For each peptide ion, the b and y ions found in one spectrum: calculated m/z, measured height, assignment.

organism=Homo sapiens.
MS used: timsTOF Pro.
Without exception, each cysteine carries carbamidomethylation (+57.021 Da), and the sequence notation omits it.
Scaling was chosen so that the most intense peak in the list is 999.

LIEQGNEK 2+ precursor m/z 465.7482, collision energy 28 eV
<pre>
Ion at 276.155, int. 190 "y2"
Ion at 390.198, int. 259 "y3"
Ion at 484.277, int. 168 "b4"
Ion at 541.298, int. 47 "b5"
Ion at 704.321, int. 999 "y6"
Ion at 817.405, int. 345 "y7"
</pre>

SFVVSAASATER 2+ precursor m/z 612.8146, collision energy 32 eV
<pre>
Ion at 304.162, int. 828 "y2"
Ion at 334.176, int. 990 "b3"
Ion at 563.278, int. 726 "y5"
Ion at 634.315, int. 171 "y6"
Ion at 705.353, int. 999 "y7"
Ion at 792.385, int. 427 "y8"
Ion at 891.453, int. 393 "y9"
Ion at 990.521, int. 546 "y10"
</pre>

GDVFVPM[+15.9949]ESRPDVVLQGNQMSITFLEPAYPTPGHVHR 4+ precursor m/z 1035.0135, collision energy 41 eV
<pre>
Ion at 272.124, int. 823 "b3"
Ion at 419.193, int. 647 "b4"
Ion at 518.261, int. 583 "b5"
Ion at 616.320, int. 871 "y11++"
Ion at 772.874, int. 695 "b14++"
Ion at 829.416, int. 895 "b15++"
Ion at 900.480, int. 519 "y8"
Ion at 961.500, int. 104 "y17++"
Ion at 1063.543, int. 576 "y9"
Ion at 1108.527, int. 559 "b20++"
Ion at 1134.580, int. 807 "y10"
Ion at 1176.581, int. 567 "y21++"
Ion at 1208.585, int. 999 "b22++"
Ion at 1259.109, int. 368 "b23++"
</pre>